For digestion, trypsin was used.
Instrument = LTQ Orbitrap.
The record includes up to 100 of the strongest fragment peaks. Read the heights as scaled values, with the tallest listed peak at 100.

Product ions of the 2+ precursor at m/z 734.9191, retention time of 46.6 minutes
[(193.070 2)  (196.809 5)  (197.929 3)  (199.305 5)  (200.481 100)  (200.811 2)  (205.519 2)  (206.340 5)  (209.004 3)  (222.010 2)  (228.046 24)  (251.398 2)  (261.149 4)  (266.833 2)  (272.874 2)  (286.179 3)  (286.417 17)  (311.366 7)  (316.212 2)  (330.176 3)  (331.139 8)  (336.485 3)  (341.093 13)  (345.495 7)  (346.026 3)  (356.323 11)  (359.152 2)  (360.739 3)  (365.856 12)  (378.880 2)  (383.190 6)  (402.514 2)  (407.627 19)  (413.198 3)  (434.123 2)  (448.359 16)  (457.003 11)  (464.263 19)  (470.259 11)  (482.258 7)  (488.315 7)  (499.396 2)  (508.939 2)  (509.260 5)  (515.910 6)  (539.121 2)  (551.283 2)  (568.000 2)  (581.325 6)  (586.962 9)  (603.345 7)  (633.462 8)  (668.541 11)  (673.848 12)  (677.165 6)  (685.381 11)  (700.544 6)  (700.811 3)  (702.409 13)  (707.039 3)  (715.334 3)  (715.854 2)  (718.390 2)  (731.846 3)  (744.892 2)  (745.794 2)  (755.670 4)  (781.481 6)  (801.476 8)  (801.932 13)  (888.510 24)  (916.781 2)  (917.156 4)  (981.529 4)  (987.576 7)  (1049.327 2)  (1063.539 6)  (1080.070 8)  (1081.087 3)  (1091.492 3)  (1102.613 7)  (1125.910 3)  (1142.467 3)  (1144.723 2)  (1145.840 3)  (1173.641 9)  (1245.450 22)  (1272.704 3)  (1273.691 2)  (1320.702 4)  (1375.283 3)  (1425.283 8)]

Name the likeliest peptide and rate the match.
1. VPVAN(+0.98)VSVVDLTVR (0.99)

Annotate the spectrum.
y4 at 488.315; y5 at 603.345; y6 at 702.409; y7 at 801.476; y8 at 888.510; y9 at 987.576; y10 at 1102.613; y11 at 1173.641; y12 at 1272.704; y13^2+ at 685.381; b5 at 482.258; b6 at 581.325; b10 at 981.529